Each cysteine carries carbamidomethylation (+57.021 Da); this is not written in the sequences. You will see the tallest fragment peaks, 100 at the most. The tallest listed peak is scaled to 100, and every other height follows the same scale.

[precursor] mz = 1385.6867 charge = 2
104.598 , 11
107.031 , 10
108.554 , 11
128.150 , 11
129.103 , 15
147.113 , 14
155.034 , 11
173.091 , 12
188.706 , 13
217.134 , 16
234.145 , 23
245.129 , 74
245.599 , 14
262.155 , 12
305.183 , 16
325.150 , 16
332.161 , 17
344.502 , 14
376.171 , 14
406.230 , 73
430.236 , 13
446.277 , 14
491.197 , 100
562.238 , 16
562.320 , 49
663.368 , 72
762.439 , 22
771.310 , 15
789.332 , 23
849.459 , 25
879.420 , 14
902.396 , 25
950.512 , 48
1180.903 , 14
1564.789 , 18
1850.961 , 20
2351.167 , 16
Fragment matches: y1+ +K at 147.113, y2+ +S at 234.145, y3+ +A at 305.183, y4+ +T at 406.230, y6+ +GV at 562.320, y7+ +T at 663.368, y8+ +V at 762.439, y9+ +S at 849.459, y10+ +T at 950.512, y19+ at 1850.961, y1-H2O+ at 129.103, b4-H2O+ at 325.150, b8-H2O+ at 789.332, b9-H2O+ at 902.396, internal TA at 173.091, internal PF-CO at 217.134, internal PF at 245.129, internal SPF at 332.161, internal PFM at 376.171, internal PFMD at 491.197
Assignment: GTSPFMDALTANGTTNIQTSVTGVTASK (strong)
Modified residues: none
Molecular formula: C116H192N32O44S
Precursor mass error: +3.5 ppm
Backbone bonds with an ion: 10 of 27
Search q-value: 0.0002
Protein: Chromodomain Y-like protein (CDYL, Q9Y232)
Species: Homo sapiens
Observed mass: 2769.359 Da
Residues whose order the peaks leave open: G1-L9, T10-Q18, G23-V24

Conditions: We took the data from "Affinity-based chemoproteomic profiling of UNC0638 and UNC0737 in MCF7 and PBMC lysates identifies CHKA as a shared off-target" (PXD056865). The sample under study is from Homo sapiens. The sample: strain: MCF7; material: whole cell lysate; extract: affinity pull-down on immobilised UNC0965 (biotinylated UNC0638). Protease used: trypsin. Run on Q Exactive. Fragments with a clear isotope pattern were recalculated as singly charged ions.